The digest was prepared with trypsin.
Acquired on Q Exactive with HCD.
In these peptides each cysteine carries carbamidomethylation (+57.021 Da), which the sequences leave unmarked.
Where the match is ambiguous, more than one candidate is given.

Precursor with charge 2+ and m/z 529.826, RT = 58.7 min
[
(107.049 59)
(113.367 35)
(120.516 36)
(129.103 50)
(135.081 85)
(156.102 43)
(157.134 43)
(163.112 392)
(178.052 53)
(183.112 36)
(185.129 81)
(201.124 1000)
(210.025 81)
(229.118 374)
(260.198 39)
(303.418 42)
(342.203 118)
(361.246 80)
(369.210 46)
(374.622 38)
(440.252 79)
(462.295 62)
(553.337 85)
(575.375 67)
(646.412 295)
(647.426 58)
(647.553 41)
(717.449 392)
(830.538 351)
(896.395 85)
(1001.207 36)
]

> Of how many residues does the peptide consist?
10 amino acid residues.

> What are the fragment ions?
y2 at 260.198 | y3 at 361.246 | y4 at 462.295 | y5 at 575.375 | y6 at 646.412 | y7 at 717.449 | y8 at 830.538 | b2 at 229.118 | b3 at 342.203 | y1-H2O at 129.103 | a2 at 201.124 | int LA-CO at 157.134 | int LA at 185.129

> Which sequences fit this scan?
DILAALTTIK
Assignment confidence: 0.99

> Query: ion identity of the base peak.
m/z 201.124 is identified as a2, representing the first 2 residues (DI), charge 1+, minus CO.

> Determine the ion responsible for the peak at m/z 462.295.
For m/z 462.295, the assignment is y4: the last 4 residues (TTIK), charge 1+.

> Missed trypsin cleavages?
Count: 0.